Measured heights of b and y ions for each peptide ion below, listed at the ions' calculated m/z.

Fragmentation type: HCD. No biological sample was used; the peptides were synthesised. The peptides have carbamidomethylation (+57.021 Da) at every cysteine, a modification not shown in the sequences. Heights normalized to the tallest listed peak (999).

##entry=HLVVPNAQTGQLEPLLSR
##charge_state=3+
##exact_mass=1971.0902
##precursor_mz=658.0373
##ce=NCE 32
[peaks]
175.12 (98) <y1>
251.15 (316) <b2>
262.15 (139) <y2>
273.67 (53) <b5 2+>
293.19 (140) <y5 2+>
330.70 (84) <b6 2+>
350.22 (257) <b3>
366.21 (171) <b7 2+>
375.24 (120) <y3>
430.24 (25) <b8 2+>
449.29 (791) <b4>
478.28 (12) <y8 2+>
480.77 (144) <b9 2+>
488.32 (44) <y4>
509.28 (37) <b10 2+>
546.34 (12) <b5>
573.31 (18) <b11 2+>
585.37 (999) <y5>
621.35 (27) <y11 2+>
629.85 (32) <b12 2+>
660.38 (349) <b6>
714.41 (497) <y6>
731.42 (190) <b7>
762.41 (16) <y14 2+>
799.44 (25) <b15 2+>
827.50 (442) <y7>
859.48 (161) <b8>
861.48 (21) <y16 2+>
955.56 (128) <y8>
960.53 (36) <b9>
1012.58 (341) <y9>
1017.55 (35) <b10>
1113.63 (296) <y10>
1145.61 (86) <b11>
1241.68 (31) <y11>
1312.72 (12) <y12>
1387.73 (20) <b13>

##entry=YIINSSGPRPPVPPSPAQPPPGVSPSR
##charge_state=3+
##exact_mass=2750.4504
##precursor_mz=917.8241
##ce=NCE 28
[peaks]
175.12 (29) <y1>
277.15 (332) <b2>
350.19 (45) <y7 2+>
359.20 (38) <y3>
390.24 (55) <b3>
398.72 (186) <y8 2+>
446.24 (41) <y4>
447.25 (663) <y9 2+>
504.28 (26) <b4>
543.29 (19) <b10 2+>
591.31 (28) <b5>
595.32 (98) <y12 2+>
641.35 (28) <b12 2+>
689.88 (42) <b13 2+>
699.38 (75) <y7>
735.89 (999) <y15 2+>
781.92 (29) <b15 2+>
796.43 (171) <y8>
882.48 (83) <y18 2+>
893.48 (809) <y9>
929.99 (118) <b18 2+>
988.52 (58) <b9>
1009.05 (129) <y20 2+>
1021.54 (57) <y10>
1037.56 (186) <y21 2+>
1081.08 (144) <y22 2+>
1124.60 (178) <y23 2+>
1181.62 (247) <y24 2+>
1189.63 (91) <y12>
1238.16 (150) <y25 2+>
1281.69 (446) <b12>
1373.72 (62) <y14>
1470.77 (72) <y15>
1562.83 (68) <b15>
1858.98 (54) <b18>

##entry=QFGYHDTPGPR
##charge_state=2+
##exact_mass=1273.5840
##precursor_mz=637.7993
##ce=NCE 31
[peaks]
175.12 (79) <y1>
272.17 (31) <y2>
276.13 (118) <b2>
329.19 (63) <y3>
333.16 (125) <b3>
390.19 (622) <y7 2+>
426.25 (637) <y4>
471.73 (120) <y8 2+>
496.22 (22) <b4>
500.24 (346) <y9 2+>
527.29 (999) <y5>
573.77 (338) <y10 2+>
642.32 (796) <y6>
748.30 (31) <b6>
779.38 (732) <y7>
942.44 (143) <y8>
999.46 (845) <y9>

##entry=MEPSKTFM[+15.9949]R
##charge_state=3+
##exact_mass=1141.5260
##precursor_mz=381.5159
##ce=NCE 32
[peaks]
175.12 (999) <y1>
235.12 (84) <y3 2+>
261.09 (443) <b2>
322.15 (59) <y2>
349.69 (158) <y5 2+>
393.20 (253) <y6 2+>
441.73 (369) <y7 2+>
469.22 (359) <y3>
570.27 (871) <y4>
698.37 (264) <y5>
785.40 (456) <y6>